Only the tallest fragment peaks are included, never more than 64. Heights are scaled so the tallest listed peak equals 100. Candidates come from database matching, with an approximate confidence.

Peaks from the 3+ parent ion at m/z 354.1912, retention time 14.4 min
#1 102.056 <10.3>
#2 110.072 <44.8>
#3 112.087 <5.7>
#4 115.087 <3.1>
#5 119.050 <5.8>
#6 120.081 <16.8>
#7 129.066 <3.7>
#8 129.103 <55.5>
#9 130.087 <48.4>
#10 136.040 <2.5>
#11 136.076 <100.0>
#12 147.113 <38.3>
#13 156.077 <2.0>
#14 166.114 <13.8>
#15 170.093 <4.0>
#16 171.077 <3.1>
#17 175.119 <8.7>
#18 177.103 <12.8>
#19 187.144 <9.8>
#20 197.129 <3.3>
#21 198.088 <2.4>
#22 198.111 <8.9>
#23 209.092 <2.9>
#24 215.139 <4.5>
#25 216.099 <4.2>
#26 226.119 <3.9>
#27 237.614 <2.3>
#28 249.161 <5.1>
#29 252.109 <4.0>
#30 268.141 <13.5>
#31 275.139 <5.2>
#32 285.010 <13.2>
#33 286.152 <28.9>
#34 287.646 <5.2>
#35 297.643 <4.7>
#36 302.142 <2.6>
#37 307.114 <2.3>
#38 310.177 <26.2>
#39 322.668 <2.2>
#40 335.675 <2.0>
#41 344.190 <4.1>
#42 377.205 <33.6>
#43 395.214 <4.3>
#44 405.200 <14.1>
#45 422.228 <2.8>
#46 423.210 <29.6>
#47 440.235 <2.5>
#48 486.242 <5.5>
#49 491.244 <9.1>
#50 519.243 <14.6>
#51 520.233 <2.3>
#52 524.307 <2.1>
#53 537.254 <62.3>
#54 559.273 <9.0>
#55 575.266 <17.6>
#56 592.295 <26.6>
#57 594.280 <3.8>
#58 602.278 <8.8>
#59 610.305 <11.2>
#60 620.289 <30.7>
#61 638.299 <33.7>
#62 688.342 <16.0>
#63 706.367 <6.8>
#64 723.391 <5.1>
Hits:
- ERHNTLYK (confidence 99%)
Modified residues: none
Chemical formula: C46H73N15O14
Calculated monoisotopic mass: 1059.5461 Da
Explained intensity: 68%
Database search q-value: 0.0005
Source protein: Transcriptional regulator MntR (HMPREF9195_01336, A0AA87NQI3)
Residues: 78-85
Precursor neutral mass: 1059.552 Da
Peaks accounted for: 147.113: y(1); 310.177: y(2); 524.307: y(4); 286.152: b(2); 423.210: b(3); 537.254: b(4); 638.299: b(5); 129.103: y(1)-H2O; 130.087: y(1)-NH3; 268.141: b(2)-H2O; 405.200: b(3)-H2O; 519.243: b(4)-H2O; 520.233: b(4)-NH3; 620.289: b(5)-H2O; 102.056: a(1); 395.214: a(3); 610.305: a(5); 187.144: int TL-CO; 197.129: int TL-H2O; 198.088: int NT-H2O; 215.139: int TL; 216.099: int NT; 252.109: int HN; 110.072: imm(H); 112.087: imm(R-NH3); 136.076: imm(Y)

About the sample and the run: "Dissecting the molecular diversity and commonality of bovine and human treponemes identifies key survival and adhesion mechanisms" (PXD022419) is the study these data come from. The sample: material: cell pellet. Protein digestion was performed with trypsin. The instrument was Q Exactive.